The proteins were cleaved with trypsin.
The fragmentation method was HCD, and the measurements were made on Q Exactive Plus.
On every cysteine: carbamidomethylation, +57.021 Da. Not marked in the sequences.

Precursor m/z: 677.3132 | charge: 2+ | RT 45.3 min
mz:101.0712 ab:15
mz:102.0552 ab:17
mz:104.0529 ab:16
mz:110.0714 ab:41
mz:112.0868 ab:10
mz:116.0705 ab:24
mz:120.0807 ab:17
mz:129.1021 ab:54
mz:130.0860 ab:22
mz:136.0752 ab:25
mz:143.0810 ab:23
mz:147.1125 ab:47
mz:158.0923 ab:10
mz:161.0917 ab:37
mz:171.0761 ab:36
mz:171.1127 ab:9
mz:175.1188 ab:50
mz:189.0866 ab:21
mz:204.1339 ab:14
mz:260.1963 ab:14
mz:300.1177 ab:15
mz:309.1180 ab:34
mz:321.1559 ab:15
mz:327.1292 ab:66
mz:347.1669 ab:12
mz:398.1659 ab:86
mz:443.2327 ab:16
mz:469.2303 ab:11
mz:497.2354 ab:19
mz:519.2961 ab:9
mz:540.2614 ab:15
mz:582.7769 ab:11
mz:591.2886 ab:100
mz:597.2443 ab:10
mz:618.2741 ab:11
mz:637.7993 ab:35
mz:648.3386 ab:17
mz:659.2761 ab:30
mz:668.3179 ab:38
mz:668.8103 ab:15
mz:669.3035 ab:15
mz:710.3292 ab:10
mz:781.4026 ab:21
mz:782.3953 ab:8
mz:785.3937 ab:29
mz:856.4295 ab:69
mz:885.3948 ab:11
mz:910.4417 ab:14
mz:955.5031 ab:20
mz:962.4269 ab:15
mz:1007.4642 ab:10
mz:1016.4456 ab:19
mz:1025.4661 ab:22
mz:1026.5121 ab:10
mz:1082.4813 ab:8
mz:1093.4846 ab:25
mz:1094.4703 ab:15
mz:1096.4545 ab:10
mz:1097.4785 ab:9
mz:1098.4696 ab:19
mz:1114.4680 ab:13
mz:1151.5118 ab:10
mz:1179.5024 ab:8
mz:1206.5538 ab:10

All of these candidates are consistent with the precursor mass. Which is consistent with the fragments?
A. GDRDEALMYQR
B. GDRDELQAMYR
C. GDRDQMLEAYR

B. Count the b and y ions that match: 6 for A, 11 for B and 7 for C.

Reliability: 0.99
Peak assignments: 175.12 [y1]; 469.23 [y3]; 540.26 [y4]; 668.32 [y5]; 781.40 [y6]; 910.44 [y7]; 1025.47 [y8]; 591.29 [y9++]; 885.39 [b8]; 1016.45 [b9]; 1179.50 [b10]; 158.09 [y1-NH3]; 321.16 [y2-NH3]; 1007.46 [y8-H2O]; 582.78 [y9-NH3++]; 1151.51 [a10]; 668.81 [prec-NH3++]; 101.07 [imm(Q)]; 102.06 [imm(E)]; 104.05 [imm(M)]; 112.09 [imm(R-NH3)]; 136.08 [imm(Y)]